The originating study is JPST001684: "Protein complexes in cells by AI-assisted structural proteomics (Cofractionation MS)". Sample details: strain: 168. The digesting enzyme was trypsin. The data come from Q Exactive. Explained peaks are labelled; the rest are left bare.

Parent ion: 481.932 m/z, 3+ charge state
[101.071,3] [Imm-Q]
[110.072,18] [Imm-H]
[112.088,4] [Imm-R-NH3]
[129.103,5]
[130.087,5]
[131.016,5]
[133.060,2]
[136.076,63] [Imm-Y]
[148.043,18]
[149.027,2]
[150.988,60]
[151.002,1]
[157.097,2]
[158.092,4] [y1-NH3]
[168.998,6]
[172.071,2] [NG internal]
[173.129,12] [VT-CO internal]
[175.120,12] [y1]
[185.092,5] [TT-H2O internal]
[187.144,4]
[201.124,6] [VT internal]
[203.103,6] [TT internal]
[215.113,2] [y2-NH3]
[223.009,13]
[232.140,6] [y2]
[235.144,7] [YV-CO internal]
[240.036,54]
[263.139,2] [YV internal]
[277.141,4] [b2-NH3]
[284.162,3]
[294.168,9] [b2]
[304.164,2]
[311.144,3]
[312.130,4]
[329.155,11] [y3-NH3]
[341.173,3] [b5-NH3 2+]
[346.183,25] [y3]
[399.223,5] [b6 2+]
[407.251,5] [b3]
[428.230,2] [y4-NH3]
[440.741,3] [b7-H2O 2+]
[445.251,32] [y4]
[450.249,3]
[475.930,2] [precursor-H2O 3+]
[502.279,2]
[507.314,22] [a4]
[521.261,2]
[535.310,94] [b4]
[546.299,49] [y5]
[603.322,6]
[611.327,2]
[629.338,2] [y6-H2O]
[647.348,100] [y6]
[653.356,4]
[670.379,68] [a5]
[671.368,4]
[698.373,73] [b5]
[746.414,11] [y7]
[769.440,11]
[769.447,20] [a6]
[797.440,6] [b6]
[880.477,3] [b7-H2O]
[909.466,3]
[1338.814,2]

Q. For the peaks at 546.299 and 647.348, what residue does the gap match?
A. Difference 101.049, in line with threonine (T) (residue mass 101.048).

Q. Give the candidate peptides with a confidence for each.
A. HRLQYVTTVNGR
Probability: 99%

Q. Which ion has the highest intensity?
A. The m/z 647.348 peak is y6, meaning the last 6 residues (TTVNGR), charge 1+.

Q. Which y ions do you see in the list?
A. y1, y2, y3, y4, y5, y6 and y7.